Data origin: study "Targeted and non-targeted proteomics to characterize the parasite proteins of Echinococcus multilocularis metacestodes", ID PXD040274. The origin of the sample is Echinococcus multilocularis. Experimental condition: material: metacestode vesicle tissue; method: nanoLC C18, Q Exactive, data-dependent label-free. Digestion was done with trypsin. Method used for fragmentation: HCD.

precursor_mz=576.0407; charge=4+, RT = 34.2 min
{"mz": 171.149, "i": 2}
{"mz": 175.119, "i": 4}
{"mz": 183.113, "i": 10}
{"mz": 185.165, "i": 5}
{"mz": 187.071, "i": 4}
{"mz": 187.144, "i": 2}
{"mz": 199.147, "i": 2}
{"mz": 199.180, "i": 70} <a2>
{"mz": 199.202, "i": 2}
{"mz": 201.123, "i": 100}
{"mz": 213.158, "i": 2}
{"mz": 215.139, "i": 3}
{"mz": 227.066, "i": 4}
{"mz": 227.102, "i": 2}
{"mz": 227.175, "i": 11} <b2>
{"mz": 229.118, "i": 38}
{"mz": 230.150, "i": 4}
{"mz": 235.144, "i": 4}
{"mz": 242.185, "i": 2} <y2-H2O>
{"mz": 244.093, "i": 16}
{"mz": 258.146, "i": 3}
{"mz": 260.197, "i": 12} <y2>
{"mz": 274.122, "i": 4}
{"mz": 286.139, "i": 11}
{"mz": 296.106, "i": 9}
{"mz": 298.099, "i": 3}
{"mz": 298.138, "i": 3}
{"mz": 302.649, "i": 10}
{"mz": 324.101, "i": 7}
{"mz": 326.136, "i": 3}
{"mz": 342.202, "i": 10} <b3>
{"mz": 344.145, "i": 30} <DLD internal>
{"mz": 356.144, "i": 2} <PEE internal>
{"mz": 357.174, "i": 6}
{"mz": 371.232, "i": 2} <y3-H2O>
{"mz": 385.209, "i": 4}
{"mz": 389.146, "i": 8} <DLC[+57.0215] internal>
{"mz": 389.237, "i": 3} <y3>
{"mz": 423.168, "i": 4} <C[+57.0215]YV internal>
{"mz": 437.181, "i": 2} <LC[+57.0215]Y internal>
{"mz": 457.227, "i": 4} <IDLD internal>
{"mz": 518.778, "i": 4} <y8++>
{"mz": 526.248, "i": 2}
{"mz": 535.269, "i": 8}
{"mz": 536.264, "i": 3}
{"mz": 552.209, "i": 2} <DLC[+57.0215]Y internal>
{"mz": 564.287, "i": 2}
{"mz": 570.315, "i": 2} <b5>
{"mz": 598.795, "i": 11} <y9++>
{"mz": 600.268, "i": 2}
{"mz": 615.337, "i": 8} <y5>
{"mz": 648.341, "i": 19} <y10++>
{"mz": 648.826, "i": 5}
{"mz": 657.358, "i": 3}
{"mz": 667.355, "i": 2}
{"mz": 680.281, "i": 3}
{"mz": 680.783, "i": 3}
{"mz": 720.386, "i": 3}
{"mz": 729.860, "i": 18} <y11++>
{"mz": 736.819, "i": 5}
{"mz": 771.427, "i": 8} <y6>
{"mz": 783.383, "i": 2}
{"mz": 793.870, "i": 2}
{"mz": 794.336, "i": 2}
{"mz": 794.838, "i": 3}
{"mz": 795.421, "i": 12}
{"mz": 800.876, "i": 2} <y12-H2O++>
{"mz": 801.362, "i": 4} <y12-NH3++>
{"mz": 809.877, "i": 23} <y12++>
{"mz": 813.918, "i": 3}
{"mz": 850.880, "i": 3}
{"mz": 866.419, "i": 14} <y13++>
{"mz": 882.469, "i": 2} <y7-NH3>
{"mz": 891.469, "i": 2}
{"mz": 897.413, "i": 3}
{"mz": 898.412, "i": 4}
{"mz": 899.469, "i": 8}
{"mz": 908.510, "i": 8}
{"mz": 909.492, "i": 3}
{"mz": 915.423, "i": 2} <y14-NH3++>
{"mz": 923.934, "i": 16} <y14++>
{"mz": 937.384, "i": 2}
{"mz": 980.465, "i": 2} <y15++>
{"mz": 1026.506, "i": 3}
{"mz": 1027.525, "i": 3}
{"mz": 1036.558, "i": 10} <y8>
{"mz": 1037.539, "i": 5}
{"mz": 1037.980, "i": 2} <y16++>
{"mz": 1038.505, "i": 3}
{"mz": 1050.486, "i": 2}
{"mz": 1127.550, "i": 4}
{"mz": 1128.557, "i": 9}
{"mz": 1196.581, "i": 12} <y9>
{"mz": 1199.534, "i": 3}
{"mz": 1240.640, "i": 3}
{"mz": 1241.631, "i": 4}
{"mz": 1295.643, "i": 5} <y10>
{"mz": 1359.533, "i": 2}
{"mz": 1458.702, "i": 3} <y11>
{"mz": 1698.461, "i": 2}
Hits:
1. LIDLDLC[+57.0215]YVC[+57.0215]HQRPEELK 99%
Mods: carbamidomethylation on C7 and carbamidomethylation on C10
Monoisotopic mass: 2300.1293 Da
Precursor mass error: +1.9 ppm
Matched intensity: 45%
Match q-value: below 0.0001
Organism: Echinococcus multilocularis
Observed mass: 2300.134 Da
Residues whose order the peaks leave open: H11-Q12, P14-E15, L17-K18
Likely co-fragmented peptide: VGEVVITKDDTLFMR (3+, m/z 574.98): y1 175.119, b3 286.139, b4 385.209, y5 667.355, y7 897.413